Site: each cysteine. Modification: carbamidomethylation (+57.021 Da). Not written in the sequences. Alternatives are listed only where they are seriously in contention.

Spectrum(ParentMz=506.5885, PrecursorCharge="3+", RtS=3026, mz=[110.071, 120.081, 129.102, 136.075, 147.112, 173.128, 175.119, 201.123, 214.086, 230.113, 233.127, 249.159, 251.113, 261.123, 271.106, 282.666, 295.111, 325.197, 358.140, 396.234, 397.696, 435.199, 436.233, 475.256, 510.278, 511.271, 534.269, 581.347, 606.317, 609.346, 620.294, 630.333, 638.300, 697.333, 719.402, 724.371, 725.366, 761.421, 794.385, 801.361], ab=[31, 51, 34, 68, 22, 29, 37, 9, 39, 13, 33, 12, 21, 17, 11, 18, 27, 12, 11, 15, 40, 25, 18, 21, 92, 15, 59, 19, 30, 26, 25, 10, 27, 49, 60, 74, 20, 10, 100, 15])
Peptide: unassigned
Precursor neutral mass: 1516.744 Da

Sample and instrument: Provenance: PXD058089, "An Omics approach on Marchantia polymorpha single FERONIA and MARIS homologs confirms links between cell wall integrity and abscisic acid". Source organism: Marchantia polymorpha. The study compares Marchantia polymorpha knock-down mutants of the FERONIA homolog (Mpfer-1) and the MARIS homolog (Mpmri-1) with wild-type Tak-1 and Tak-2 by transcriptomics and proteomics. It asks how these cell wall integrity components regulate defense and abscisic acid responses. The sample: run type: fraction series; material: thallus with rhizoids; pooled conditions: Tak-1, Tak-2, Mpfer-1, Mpmri-1; extract: strong cation exchange fractionation; fraction: SCX fraction 8. Digestion: trypsin. Mass spectrometer: Q Exactive Plus. Fragmentation method: HCD.